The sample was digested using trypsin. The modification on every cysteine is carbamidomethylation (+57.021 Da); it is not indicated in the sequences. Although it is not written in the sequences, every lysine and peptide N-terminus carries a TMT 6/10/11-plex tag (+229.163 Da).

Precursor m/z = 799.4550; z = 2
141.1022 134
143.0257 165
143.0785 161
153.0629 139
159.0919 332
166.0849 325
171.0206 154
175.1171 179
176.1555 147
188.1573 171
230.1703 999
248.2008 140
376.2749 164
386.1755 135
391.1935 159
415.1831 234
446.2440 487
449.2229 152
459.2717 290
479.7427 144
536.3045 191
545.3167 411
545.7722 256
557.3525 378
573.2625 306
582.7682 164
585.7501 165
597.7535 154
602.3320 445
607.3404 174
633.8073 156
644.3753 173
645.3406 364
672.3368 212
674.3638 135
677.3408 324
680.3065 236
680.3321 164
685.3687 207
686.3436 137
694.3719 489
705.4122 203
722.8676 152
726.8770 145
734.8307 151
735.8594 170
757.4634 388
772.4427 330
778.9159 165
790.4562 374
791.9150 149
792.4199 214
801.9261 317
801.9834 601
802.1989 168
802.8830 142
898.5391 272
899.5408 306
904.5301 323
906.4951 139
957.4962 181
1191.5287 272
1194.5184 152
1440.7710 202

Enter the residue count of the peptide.
10 residues in total.

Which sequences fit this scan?
TDVVLFSACK (confidence 99%)

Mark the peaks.
230.1703  cleaved tag
376.2749  y1
446.2440  b2
536.3045  y2
545.3167  b3
607.3404  y3
644.3753  b4
677.3408  y4-NH3
694.3719  y4
757.4634  b5
904.5301  b6

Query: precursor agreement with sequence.
The m/z calculates to 799.4548, so the error is +0.2 ppm.

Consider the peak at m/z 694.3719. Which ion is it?
Identity of m/z 694.3719: y4 - the last 4 residues (SACK), charge 1+.